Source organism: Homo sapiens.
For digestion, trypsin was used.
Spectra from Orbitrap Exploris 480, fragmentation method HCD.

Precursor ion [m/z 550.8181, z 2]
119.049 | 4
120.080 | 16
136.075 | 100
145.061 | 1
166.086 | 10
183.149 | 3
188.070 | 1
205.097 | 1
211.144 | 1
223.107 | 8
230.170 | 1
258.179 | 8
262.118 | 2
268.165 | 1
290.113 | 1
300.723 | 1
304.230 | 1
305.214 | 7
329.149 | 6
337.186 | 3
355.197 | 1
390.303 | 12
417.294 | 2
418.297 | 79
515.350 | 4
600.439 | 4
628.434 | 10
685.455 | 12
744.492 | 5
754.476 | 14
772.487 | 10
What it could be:
1) [TMTpro]-LPIGSYF (99%)
PTMs: a TMTpro tag on the N-terminus; Elemental formula: C48[13C]7H82N8[15N]2O13; Calculated mass: 1099.6238 Da; Mass error: -2.0 ppm; Source protein: Mimecan (OGN, P20774); Protein positions: 292-298; Residues the ladder does not order: none
Interpreted peaks: immonium F 120.08 | immonium Y 136.08 | int. GS 145.06 | y1 166.09 | int. PI-CO 183.15 | int. PI 211.14 | int. PIG 268.17 | intact tag 305.21 | y2 329.15 | int. PIGS 355.20 | a1 390.30 | b1 418.30 | b2 515.35 | a3 600.44 | b3 628.43 | b4 685.46 | a5 744.49 | b5-H2O 754.48 | b5 772.49